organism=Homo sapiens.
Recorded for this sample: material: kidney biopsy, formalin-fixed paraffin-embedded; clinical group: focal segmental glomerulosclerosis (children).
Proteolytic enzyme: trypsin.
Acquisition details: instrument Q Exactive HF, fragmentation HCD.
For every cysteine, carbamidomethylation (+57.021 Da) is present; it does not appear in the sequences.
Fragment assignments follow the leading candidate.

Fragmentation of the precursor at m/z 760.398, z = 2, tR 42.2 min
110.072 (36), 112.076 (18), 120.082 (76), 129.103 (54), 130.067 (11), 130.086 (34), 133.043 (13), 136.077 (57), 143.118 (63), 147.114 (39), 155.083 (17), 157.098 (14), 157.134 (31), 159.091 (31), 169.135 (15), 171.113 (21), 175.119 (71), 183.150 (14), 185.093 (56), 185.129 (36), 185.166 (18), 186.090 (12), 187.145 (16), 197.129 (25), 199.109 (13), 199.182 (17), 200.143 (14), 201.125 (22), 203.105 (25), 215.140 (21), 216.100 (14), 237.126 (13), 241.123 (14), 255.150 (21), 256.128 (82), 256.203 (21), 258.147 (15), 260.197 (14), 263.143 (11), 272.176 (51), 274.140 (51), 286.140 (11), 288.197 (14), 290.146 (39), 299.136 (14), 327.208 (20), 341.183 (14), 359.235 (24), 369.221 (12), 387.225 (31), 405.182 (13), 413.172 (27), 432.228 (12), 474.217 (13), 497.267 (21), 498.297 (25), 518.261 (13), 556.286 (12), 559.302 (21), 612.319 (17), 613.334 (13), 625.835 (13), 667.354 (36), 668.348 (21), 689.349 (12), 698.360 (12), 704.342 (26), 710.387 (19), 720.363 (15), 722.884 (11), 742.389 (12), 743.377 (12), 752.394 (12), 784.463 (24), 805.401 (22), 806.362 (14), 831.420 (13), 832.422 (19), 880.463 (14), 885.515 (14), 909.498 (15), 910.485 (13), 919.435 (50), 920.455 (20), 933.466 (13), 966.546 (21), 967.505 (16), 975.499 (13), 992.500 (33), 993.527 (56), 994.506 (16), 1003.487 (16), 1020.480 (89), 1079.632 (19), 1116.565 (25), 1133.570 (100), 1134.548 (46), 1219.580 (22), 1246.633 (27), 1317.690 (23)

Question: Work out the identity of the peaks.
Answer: y(9) (1133.57), y(8) (1020.48), b(3)-H2O (256.13), y(1) (175.12), b(2)-H2O (185.09), b(3) (274.14), y(7) (919.44), y(2) (290.15), W immonium (159.09), b(4) (387.23), y(10) (1246.63), y(5) (704.34), b(2) (203.11), y(11) (1317.69), y(6) (805.40), y(4) (518.26), y(3) (405.18), b(4)-H2O (369.22)

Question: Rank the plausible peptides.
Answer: TTAILTNTWLDDR, almost certain, 99%

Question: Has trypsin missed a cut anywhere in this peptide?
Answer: None present.